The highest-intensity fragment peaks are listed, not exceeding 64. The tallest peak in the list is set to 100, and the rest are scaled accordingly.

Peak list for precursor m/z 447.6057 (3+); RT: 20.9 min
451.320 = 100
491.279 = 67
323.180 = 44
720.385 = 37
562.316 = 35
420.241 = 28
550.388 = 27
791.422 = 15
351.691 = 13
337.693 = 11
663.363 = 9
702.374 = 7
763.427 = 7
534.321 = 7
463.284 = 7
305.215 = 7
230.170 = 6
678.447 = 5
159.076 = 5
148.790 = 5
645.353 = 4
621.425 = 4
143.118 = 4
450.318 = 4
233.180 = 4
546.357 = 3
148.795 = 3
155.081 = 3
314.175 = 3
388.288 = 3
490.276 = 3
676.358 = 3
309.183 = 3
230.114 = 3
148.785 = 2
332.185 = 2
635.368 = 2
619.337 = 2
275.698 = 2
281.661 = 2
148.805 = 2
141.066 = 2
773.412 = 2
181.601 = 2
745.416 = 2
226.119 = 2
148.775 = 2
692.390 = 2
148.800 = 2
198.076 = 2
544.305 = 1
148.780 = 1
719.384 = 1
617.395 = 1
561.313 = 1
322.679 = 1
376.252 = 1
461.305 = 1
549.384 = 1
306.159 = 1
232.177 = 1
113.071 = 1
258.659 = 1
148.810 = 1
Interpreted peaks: int TG-H2O = 141.066, int TG = 159.076, int ATG = 230.114, y2++ = 275.698, intact tag = 305.215, b1 = 420.241, y1 = 451.320, a2 = 463.284, b2 = 491.279, a3 = 534.321, b3-H2O = 544.305, y2 = 550.388, b3 = 562.316, y3 = 621.425, a4 = 635.368, b4-H2O = 645.353, b4 = 663.363, y4 = 678.447, a5 = 692.390, b5-H2O = 702.374, b5 = 720.385, a6 = 763.427, b6-H2O = 773.412, b6 = 791.422
Candidate: [TMTpro]-DAATGAVK[TMTpro]
Assignment confidence: 0.99
Could also be: -
Modifications: a TMTpro tag on the N-terminus and a TMTpro tag on K8; Calculated monoisotopic mass: 1339.7957 Da; Precursor error: -0.3 ppm; Intensity explained: 72%; Cleavages seen: 7 of 7; Precursor neutral mass: 1339.795 Da

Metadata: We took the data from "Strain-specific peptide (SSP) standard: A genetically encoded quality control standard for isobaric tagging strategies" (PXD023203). Biological source: Mus musculus. Sample conditions: material: liver; mixed channels: liver from 8 mouse strains (129S1/SvImJ, A/J, C57BL/6J, CAST/EiJ, NOD/ShiLtJ, NZO/HlLtJ, PWK/PhJ, WSB/EiJ). Peptides were produced with trypsin as the protease. Setup: Orbitrap Eclipse, HCD.